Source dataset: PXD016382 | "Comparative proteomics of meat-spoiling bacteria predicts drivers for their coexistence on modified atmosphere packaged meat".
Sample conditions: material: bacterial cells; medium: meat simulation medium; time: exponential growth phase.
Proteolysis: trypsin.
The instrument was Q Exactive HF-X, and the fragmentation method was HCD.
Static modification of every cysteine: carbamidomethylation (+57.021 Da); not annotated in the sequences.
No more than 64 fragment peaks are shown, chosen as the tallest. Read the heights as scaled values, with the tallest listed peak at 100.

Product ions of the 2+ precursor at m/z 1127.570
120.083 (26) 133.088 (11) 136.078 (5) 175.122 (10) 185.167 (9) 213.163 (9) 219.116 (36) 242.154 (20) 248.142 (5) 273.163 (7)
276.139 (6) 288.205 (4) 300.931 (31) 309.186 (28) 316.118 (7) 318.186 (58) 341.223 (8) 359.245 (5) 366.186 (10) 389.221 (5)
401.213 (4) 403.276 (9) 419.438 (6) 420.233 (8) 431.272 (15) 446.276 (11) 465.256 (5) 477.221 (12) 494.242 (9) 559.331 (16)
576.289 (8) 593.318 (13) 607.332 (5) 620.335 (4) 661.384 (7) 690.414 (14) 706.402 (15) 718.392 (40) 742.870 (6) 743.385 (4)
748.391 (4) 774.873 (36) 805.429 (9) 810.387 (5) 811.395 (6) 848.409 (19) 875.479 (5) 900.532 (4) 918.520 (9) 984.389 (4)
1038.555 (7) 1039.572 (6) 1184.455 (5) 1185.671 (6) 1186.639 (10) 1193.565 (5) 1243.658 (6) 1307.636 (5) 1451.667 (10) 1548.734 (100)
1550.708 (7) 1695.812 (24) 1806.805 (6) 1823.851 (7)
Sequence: FAVIQFPGSNCDIDMLSAIR - very strong
Matched intensity: 62%; Bonds covered: 15 of 19; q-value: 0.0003; Neutral mass: 2253.125 Da; Order not fixed by the main ion series: F1-A2, G8-S9, C11-D12, M15-L16
Peak annotations:
* 1548.734 = y14
* 318.186 = b3
* 219.116 = b2
* 774.873 = y14²⁺
* 120.083 = immonium F
* 1695.812 = y15
* 242.154 = internal-IQ
* 848.409 = y15²⁺
* 559.331 = b5
* 706.402 = b6
* 431.272 = b4
* 690.414 = y6
* 446.276 = y4
* 1451.667 = y13
* 175.122 = y1
* 185.167 = internal-VI-CO
* 403.276 = a4
* 805.429 = y7
* 918.520 = y8
* 213.163 = internal-VI
* 341.223 = internal-VIQ
* 1823.851 = y16
* 276.139 = internal-QF
* 1806.805 = y16-NH3
* 248.142 = internal-QF-CO
* 1193.565 = y10
* 1307.636 = y11
* 389.221 = internal-IQF
* 359.245 = y3
* 288.205 = y2